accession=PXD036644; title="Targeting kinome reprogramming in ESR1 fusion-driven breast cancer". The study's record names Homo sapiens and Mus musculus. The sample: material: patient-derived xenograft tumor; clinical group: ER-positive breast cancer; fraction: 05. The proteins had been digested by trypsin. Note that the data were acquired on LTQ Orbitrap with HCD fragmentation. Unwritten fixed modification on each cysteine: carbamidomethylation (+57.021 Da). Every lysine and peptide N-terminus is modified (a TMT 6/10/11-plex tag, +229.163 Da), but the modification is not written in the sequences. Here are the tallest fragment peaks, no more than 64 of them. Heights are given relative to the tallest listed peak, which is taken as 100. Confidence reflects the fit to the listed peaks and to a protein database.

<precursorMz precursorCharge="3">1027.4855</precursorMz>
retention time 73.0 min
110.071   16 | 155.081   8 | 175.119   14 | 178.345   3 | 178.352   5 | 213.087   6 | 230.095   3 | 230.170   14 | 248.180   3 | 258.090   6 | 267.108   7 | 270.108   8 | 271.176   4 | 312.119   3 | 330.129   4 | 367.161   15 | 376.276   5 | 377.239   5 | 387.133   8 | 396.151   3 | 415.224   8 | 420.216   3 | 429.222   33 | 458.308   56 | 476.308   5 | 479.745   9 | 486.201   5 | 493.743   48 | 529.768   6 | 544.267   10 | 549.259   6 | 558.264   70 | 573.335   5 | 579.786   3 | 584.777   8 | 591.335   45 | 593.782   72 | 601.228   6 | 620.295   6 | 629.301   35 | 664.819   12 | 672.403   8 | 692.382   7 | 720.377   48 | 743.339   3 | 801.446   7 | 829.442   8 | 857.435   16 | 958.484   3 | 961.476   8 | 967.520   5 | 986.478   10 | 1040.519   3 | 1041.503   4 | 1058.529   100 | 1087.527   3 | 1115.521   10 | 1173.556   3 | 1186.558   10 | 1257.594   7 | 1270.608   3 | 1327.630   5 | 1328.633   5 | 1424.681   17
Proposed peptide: FVDEHEEAAAAAGEPGPDPCEVDGLLR [0.99]
Mods: only the fixed ones
Monoisotopic mass: 3079.4396 Da
Precursor mass error: -1.6 ppm
Share of listed intensity explained: 94%
Protein: Actin-related protein 2/3 complex subunit 5-like protein (Arpc5l, Q9D898)
Residues: 23-49
Species: Mus musculus
Neutral mass: 3079.435 Da
Residues whose order the peaks leave open: A11-E14, G24-L26
Interpreted peaks:
* 1058.529 = y9
* 593.782 = b8^2
* 558.264 = b7^2
* 458.308 = y4
* 720.377 = b4
* 493.743 = b6^2
* 591.335 = b3
* 629.301 = b9^2
* 429.222 = b5^2
* 1424.681 = y13
* 110.071 = Imm-H
* 857.435 = b5
* 367.161 = internal PGPD
* 230.170 = whole tag
* 175.119 = y1
* 664.819 = b10^2
* 1115.521 = b7
* 986.478 = b6
* 1186.558 = b8
* 387.133 = internal PCE
* 584.777 = b8-H2O^2
* 155.081 = internal PG
* 961.476 = y8
* 270.108 = internal GPD
* 672.403 = y6
* 829.442 = a5
* 1257.594 = b9
* 801.446 = y7
* 692.382 = a4
* 267.108 = internal EH
* 213.087 = internal PD
* 529.768 = y9^2
* 549.259 = b7-H2O^2
* 620.295 = b9-H2O^2
* 601.228 = internal PCEVD
* 258.090 = internal PC
* 1328.633 = b10
* 486.201 = internal PCEV
* 377.239 = b1
* 1327.630 = y12
* 476.308 = b2
* 573.335 = y5
* 271.176 = y2-NH3
* 1041.503 = y9-NH3
* 330.129 = internal EEA
* 396.151 = internal EHE
* 1040.519 = y9-H2O
* 958.484 = a6
* 312.119 = internal EEA-H2O
* 420.216 = b5-H2O^2
* 1270.608 = y11
* 230.095 = internal PC-CO
* 1173.556 = y10
* 1087.527 = a7